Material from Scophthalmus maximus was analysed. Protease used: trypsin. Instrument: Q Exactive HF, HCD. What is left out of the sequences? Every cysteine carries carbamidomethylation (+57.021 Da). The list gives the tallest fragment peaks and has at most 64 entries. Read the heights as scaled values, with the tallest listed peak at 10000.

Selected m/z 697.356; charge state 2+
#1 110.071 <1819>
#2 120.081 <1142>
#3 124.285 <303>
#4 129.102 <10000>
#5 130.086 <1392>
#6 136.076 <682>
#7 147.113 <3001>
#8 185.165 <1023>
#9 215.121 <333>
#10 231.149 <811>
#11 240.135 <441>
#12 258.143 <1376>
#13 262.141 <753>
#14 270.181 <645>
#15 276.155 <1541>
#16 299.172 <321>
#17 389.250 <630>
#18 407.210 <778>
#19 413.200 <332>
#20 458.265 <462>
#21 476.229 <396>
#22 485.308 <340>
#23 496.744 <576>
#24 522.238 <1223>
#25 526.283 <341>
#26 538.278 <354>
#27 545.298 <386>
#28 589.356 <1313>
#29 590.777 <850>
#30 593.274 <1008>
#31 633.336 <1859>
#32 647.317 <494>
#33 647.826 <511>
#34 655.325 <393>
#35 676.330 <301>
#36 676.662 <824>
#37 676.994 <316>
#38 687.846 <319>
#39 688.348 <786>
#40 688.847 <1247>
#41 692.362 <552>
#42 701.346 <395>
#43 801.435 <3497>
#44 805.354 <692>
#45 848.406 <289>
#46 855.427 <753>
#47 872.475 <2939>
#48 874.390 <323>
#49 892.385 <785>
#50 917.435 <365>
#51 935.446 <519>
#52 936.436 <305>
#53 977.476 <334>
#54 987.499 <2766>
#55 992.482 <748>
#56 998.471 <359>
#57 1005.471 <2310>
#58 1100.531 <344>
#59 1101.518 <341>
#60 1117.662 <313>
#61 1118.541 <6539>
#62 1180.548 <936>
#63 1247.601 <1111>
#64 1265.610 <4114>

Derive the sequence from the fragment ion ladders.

Precursor m/z 697.356 at 2+ works out to 1392.697 Da neutral mass.

y series, C-terminal end first, starting from the mass of water plus a proton (19.018):
y1 147.113: +128.095 = K
y2 276.155: +129.042 = E
y(n) 589.356: +313.201 = residues not identified by this step
y(n) 801.435: +212.079 = a mass that would fit D + P
y(n) 872.475: +71.040 = A
y(n) 987.499: +115.024 = D
y(n) 1265.610: +278.111 = a mass that would fit F + M
From the end of the y ladder to the whole peptide (MH+): 128.09 = K

b series (read from the N-terminus; start 1.007, a proton):
b(n) 407.210: +406.203 = residues not identified by this step
b(n) 522.238: +115.028 = D
b(n) 593.274: +71.036 = A
b(n) 805.354: +212.080 = a mass that would fit D + P
b(n) 892.385: +87.031 = S
b(n) 1005.471: +113.086 = L/I
b(n) 1247.601: +242.130 = a mass that would fit E + L/I, or K + N
The last b ion falls 128.09 short of MH+ minus water, which corresponds to K

b 1005.471 plus y 276.155 differs from the neutral mass plus two protons by 113.09 = L/I

What the steps support is K[278.111 Da]DA[212.080 Da]SLLEK; they leave the rest open. Leu and Ile weigh the same, so both are written L.

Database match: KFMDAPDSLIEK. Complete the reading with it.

278.111: FM, 278.109 by calculation
212.080: PD, 212.080 by calculation
Whole peptide: calculated 1392.696 Da, measured 1392.697.

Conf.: very strong, 99%
Assigned peaks: 120.081 [Imm-F], 129.102 [y1-H2O], 130.086 [y1-NH3], 147.113 [y1], 258.143 [y2-H2O], 276.155 [y2], 407.210 [b3], 413.200 [int(PDSL)], 522.238 [b4], 526.283 [int(PDSLI)], 589.356 [y5], 593.274 [b5], 655.325 [int(PDSLIE)], 688.348 [parent-H2O²⁺], 688.847 [parent-NH3²⁺], 801.435 [y7], 805.354 [b7], 872.475 [y8], 892.385 [b8], 977.476 [a9], 987.499 [y9], 1005.471 [b9], 1101.518 [b10-NH3], 1247.601 [b11], 1265.610 [y11]